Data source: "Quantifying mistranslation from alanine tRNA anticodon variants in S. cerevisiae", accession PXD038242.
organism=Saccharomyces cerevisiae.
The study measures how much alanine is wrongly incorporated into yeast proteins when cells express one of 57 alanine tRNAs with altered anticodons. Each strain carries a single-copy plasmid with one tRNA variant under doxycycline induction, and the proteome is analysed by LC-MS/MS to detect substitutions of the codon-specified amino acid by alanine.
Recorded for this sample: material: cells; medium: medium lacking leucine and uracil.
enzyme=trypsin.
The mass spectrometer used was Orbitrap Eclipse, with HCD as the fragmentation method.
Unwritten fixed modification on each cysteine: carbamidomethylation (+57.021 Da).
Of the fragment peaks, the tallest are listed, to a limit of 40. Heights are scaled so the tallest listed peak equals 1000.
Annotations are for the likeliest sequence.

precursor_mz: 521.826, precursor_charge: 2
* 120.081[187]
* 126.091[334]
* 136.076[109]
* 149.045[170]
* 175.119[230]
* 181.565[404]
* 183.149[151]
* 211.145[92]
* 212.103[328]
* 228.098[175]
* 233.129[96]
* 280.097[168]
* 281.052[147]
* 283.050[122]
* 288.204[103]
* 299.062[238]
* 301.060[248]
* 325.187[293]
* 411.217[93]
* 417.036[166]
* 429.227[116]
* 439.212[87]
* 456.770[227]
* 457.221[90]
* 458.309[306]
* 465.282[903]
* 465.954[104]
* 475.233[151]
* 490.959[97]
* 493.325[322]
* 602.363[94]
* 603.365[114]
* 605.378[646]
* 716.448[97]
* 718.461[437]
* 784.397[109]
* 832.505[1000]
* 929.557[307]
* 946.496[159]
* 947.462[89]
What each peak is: y1 at 175.119 | y2 at 288.204 | y3 at 458.309 | y4 at 605.378 | y5 at 718.461 | y6 at 832.505 | y7 at 929.557 | y7^2+ at 465.282 | b2 at 211.145 | b3 at 325.187 | y7-NH3^2+ at 456.770 | a2 at 183.149 | int. PN at 212.103 | imm. F at 120.081 | imm. K(ac)-NH3 at 126.091
Call: LPNLFK(+42.01)LR
Match probability: 0.99
Molecular formula: C50H83N13O11
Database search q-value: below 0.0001
Species: Saccharomyces cerevisiae
Measured neutral mass: 1041.637 Da
Order not fixed by the main ion series: none